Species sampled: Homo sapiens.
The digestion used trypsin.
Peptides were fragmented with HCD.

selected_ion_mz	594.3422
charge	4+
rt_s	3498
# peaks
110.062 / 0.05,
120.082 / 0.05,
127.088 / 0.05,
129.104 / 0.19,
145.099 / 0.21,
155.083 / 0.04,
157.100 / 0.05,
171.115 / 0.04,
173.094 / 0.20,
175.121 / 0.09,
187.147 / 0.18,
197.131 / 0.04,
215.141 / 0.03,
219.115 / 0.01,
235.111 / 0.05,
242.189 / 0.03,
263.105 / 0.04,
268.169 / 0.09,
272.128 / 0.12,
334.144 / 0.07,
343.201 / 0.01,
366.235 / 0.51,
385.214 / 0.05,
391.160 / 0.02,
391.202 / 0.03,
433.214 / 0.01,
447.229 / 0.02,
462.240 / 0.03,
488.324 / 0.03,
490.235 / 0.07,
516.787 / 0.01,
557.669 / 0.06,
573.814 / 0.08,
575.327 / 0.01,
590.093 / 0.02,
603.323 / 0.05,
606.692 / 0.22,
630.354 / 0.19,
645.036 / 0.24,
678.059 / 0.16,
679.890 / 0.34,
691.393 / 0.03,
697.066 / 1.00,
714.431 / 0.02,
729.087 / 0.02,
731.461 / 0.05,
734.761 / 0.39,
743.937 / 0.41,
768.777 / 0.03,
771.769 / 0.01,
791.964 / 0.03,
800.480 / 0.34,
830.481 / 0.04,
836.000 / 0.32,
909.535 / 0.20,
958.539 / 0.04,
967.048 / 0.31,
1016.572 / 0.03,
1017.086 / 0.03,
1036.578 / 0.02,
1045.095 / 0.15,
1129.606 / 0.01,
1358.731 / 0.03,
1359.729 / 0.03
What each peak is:
175.121  y1 +R
488.324  y4 +TLV
731.461  y6 +SR
366.235  y6(2+)
516.787  y8(2+) +WD
573.814  y9(2+) +N
630.354  y10(2+) +L
679.890  y11(2+) +V
743.937  y12(2+) +K
800.480  y13(2+) +L
836.000  y14(2+) +A
557.669  y14(3+)
909.535  y15(2+) +F
606.692  y15(3+)
967.048  y16(2+) +D
645.036  y16(3+)
678.059  y17(3+) +V
1045.095  y18(2+) +G
697.066  y18(3+)
734.761  y19(3+) +I
173.094  b2 +AT
343.201  b4 +IG
714.431  y6-NH3
791.964  y13-NH3(2+)
958.539  y16-NH3(2+)
1036.578  y18-NH3(2+)
155.083  b2-H2O
268.169  b3-H2O
145.099  a2
590.093  p-NH3(4+)
129.104  int GV-CO
157.100  int GV
171.115  int IG
187.147  int TI-CO
197.131  int TI-H2O
215.141  int TI
219.115  int FA
235.111  int DF-CO
242.189  int LK
263.105  int DF
272.128  int GVD
334.144  int DFA
385.214  int IGVD
433.214  int VDFA
447.229  int DFAL
120.082  imm F
Candidate peptides:
1) ATIGVDFALKVLNWDSRTLVR | almost certain, 99%
Mass error: +9.6 ppm; Matched intensity: 92%; Bonds covered: 15 of 20; Protein match: Ras-related protein Rab-32 (RAB32, Q13637); Taxon: Homo sapiens; Observed mass: 2373.340 Da; Order not shown by the fragments: A1-T2, W14-D15, S16-R17, T18-V20